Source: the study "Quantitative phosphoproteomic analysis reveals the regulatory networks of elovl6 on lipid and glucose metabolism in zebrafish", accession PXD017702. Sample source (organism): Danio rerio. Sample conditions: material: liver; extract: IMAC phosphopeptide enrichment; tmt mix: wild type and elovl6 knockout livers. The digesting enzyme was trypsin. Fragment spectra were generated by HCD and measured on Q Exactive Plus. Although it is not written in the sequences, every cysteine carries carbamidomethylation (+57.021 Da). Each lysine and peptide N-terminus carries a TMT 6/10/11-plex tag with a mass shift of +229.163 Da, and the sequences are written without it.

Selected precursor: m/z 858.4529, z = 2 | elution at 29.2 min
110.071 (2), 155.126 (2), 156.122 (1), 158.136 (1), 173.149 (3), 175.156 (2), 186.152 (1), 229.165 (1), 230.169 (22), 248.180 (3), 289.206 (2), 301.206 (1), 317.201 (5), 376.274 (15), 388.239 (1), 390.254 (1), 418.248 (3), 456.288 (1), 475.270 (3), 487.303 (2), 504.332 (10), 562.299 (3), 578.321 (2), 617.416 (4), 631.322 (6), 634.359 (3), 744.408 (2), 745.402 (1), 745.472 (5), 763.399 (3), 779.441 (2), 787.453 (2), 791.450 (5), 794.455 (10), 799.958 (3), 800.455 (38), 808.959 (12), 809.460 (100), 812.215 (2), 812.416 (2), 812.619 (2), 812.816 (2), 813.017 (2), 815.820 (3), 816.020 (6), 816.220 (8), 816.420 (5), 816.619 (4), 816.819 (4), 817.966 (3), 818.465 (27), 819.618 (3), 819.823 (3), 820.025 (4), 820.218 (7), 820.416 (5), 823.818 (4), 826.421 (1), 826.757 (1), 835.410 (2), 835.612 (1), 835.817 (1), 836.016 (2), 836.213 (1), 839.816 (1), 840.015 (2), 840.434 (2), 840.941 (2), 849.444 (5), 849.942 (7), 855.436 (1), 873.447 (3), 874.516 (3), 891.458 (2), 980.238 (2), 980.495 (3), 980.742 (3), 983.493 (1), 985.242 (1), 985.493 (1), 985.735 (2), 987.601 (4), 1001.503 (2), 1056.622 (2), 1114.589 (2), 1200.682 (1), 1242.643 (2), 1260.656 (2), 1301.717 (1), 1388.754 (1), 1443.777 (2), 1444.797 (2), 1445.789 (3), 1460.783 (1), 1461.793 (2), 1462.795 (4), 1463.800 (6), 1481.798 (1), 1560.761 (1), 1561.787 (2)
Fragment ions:
809.460: p-H3PO4++
230.169: whole tag
376.274: y1
504.332: y2
849.942: p-NH3++
631.322: b5-H3PO4
745.472: y4
849.444: p-H2O++
317.201: b1
987.601: y6
617.416: y3
418.248: b2
874.516: y5
475.270: b3
873.447: b7-H3PO4
562.299: b4
744.408: b6-H3PO4
1001.503: b8-H3PO4
1114.589: b9-H3PO4
487.303: y2-NH3
1056.622: y7-H3PO4
289.206: a1
1242.643: b10-H3PO4
1200.682: y9-H3PO4
390.254: a2
1301.717: y10-H3PO4
Call: STGSS[Phospho]LEQIQK [0.98]
Elemental formula: C64[13C]8H125N16[15N]2O27P
Bond coverage: 10 of 10
From protein: Vitellogenin 2 (vtg2, Q1MTC4)
Observed mass: 1714.891 Da